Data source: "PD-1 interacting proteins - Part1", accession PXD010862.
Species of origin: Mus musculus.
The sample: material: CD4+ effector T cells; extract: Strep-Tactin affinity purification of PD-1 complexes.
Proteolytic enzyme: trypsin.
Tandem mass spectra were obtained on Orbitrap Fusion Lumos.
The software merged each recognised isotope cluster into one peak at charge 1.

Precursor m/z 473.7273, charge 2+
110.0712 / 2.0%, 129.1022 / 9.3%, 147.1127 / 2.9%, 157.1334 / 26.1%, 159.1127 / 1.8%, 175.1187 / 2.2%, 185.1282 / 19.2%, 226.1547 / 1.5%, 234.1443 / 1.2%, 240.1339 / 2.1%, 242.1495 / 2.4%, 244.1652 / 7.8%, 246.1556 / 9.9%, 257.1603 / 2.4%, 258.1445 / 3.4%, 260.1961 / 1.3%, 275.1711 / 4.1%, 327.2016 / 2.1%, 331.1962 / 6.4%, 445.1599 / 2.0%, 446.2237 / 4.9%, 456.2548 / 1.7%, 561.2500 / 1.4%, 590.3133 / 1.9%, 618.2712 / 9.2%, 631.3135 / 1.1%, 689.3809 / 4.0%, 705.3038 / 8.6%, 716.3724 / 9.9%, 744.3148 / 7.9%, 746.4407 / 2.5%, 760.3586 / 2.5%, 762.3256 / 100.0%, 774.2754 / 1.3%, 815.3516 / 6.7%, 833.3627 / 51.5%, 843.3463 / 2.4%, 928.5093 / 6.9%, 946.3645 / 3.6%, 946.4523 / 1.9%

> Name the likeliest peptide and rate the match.
LAGSGDDSPK, near certain

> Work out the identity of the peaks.
129.1022 -> y(1)-H2O, 147.1127 -> y(1), 157.1334 -> a(2), 185.1282 -> b(2), 226.1547 -> y(2)-H2O, 242.1495 -> b(3), 244.1652 -> y(2), 331.1962 -> y(3), 446.2237 -> y(4), 561.2500 -> y(5), 618.2712 -> y(6), 705.3038 -> y(7), 744.3148 -> y(8)-H2O, 762.3256 -> y(8), 815.3516 -> y(9)-H2O, 833.3627 -> y(9), 946.4523 -> precursor

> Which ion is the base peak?
m/z 762.3256, ion y(8), the last 8 residues (GSGDDSPK), charge 1+.

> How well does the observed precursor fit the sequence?
Against the calculated m/z of 473.7274, the error is -0.3 ppm.

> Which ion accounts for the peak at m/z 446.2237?
Ion: y(4). m/z: 446.2237. Corresponds to the last 4 residues (DSPK), charge 1+.